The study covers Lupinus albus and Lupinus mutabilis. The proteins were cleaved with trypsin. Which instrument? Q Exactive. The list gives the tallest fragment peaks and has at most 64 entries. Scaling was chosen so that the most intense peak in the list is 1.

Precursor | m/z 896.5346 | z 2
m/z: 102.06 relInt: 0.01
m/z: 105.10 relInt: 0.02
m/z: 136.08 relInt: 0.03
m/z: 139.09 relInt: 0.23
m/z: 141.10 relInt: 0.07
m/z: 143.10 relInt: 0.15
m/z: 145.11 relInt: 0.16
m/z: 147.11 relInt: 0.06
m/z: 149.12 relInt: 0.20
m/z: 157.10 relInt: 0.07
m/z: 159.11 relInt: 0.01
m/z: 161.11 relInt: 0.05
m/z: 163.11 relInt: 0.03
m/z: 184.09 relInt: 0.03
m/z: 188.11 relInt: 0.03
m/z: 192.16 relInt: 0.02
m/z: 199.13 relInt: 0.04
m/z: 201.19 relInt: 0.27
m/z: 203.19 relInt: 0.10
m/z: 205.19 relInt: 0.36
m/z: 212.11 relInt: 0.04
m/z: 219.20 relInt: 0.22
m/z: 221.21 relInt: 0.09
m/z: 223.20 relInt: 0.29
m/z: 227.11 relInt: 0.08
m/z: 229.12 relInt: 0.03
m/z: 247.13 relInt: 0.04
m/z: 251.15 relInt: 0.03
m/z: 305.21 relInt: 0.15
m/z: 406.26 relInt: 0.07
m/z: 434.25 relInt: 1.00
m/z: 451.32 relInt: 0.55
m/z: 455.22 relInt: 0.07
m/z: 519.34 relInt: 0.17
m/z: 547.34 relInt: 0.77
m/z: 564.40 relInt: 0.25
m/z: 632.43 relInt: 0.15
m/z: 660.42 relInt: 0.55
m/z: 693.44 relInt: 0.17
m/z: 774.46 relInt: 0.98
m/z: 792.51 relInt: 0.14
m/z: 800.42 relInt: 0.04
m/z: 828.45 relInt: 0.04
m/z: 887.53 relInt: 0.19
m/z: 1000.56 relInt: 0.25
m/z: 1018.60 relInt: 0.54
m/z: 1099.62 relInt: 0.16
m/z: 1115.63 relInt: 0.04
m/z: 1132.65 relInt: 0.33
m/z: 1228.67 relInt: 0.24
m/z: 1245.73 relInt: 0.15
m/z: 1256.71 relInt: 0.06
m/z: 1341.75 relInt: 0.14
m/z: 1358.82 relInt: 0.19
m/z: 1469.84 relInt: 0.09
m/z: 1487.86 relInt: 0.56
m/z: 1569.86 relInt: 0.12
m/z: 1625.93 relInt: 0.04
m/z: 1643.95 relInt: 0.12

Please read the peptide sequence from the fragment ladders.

Charge 2+ and m/z 896.5346 put the neutral mass of the precursor at 1791.055 Da.

Start at 19.018 (water plus a proton) and follow the y series from the C-terminus:
y1 451.32: +432.30 = K(+304.21)
y2 564.40: +113.08 = L/I
y3 693.44: +129.04 = E
y4 792.51: +99.07 = V
y6 1018.60: +226.09 = maybe E + P; order not shown
y7 1132.65: +114.05 = N
y8 1245.73: +113.08 = L/I
y9 1358.82: +113.09 = L/I
Last y -> MH+ (whole peptide): 433.24 = E with the terminal +304.21

b ladder, starting at 1.007 for a proton, read from the N-terminus:
b1 434.25: +433.24 = E with the terminal +304.21
b2 547.34: +113.09 = L/I
b3 660.42: +113.08 = L/I
b4 774.46: +114.04 = N
b6 1000.56: +226.10 = maybe E + P; order not shown
b7 1099.62: +99.06 = V
b8 1228.67: +129.05 = E
b9 1341.75: +113.08 = L/I
Spacing between the final b ion and MH+ minus water: 432.30 = K(+304.21)

So far the sequence reads (itraq8)-ELLN[226.10]VELK(itraq8), with masses in place of the unread parts. Leu and Ile weigh the same, so both are written L.

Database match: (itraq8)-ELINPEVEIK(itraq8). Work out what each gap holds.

PE accounts for the 226.10 gap (calc. 226.095).
Peptide mass: 1791.060 Da (calculated).

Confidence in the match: very high, 99%
Peak labels:
ion	m/z
b1	434.25
b4	774.46
b2	547.34
b3	660.42
y1	451.32
y6	1018.60
y7	1132.65
b6	1000.56
y2	564.40
b8	1228.67
precursor-H2O++	887.53
y9	1358.82
y3	693.44
a2	519.34
b7	1099.62
a3	632.43
y8	1245.73
cleaved tag	305.21
y4	792.51
b9	1341.75
a1	406.26
y7-NH3	1115.63